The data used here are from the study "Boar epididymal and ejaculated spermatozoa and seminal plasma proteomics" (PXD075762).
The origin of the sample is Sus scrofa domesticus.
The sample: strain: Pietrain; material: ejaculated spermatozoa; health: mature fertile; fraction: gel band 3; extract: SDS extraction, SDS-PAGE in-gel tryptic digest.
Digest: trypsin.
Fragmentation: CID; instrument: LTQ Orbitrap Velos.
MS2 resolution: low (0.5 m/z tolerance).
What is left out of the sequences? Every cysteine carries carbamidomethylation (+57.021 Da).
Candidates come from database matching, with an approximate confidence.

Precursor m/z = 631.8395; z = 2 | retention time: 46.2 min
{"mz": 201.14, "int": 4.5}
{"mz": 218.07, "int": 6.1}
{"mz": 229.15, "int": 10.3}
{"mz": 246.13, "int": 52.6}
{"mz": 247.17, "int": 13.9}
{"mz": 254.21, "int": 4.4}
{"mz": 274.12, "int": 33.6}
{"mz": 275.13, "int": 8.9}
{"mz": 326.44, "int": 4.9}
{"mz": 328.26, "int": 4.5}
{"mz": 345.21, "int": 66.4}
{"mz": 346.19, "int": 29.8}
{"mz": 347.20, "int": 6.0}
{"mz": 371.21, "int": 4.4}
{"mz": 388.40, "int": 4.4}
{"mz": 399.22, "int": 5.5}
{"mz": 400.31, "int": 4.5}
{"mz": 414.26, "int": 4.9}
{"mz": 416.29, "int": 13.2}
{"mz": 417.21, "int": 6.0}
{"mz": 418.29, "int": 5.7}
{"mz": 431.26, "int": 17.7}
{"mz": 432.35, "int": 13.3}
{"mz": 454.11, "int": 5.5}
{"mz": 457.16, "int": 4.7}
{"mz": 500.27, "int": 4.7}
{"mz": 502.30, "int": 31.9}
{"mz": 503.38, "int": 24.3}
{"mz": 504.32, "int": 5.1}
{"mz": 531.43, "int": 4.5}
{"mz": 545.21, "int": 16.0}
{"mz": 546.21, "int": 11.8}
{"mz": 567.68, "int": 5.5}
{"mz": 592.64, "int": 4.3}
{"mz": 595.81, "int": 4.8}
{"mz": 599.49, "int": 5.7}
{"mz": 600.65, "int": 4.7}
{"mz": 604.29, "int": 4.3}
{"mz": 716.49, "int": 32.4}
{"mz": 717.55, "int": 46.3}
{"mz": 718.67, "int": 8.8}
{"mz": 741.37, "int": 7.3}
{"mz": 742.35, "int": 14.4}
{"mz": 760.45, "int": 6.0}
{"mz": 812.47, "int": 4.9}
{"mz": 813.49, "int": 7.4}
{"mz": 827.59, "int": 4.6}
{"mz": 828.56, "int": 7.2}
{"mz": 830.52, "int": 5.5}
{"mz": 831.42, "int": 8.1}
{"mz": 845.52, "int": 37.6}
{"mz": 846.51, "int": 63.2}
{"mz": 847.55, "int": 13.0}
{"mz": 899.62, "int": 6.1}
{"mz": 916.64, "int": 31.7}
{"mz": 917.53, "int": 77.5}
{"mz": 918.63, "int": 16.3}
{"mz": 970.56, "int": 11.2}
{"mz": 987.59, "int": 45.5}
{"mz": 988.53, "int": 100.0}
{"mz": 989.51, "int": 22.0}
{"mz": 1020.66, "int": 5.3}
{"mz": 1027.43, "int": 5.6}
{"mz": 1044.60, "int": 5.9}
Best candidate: SQAESTNKAAKK
ID confidence: probable, 95%
PTMs: none
Elemental formula: C51H91N17O20
Intensity explained: 34%
Protein match: B-cell receptor-associated protein (BCAP29, A0A8D0TS41)
Taxon: Sus scrofa
Observed mass: 1261.664 Da
Residues whose order the peaks leave open: S1-E4, N7-K8
Fragment assignments:
328.26 y3-18
388.40 a4
399.22 b4-17
416.29 b4
604.29 b6
760.45 y7
828.56 b8-18
830.52 y8-17
846.51 b8
847.55 y8
899.62 b9-18
917.53 b9
918.63 b9 13C
970.56 b10-18
988.53 b10
989.51 b10 13C